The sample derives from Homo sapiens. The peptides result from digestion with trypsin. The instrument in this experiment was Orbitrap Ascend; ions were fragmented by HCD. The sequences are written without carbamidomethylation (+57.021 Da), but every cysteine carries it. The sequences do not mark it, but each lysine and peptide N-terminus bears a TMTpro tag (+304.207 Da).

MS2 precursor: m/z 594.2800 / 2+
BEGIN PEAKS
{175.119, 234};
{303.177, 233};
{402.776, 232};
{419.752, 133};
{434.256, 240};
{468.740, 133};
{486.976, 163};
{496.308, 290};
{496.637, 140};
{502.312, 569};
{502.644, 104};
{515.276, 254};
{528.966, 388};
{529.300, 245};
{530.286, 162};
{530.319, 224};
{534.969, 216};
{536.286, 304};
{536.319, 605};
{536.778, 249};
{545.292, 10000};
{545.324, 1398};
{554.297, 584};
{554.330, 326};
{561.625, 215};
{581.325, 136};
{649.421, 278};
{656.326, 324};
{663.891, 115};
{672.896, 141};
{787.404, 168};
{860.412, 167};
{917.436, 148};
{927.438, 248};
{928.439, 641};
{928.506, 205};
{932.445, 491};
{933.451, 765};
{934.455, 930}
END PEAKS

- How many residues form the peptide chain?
  Number of residues: 7.

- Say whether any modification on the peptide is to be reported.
  Yes; phosphorylation on S4.

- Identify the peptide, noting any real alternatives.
  EFHS[Phospho]AGR
Probability: 0.95

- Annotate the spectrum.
  - 175.119: y1
- 303.177: y3
- 434.256: b1
- 545.292: precursor-H3PO4++
- 581.325: b2
- 656.326: y6-H3PO4
- 787.404: b4-H3PO4

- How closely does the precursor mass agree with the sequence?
  The theoretical value, m/z 594.2801, yields a relative error of -0.2 ppm.

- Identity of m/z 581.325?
  At m/z 581.325 the ion is b2, which denotes the first 2 residues (EF), charge 1+.

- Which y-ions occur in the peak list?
  y1 and y3.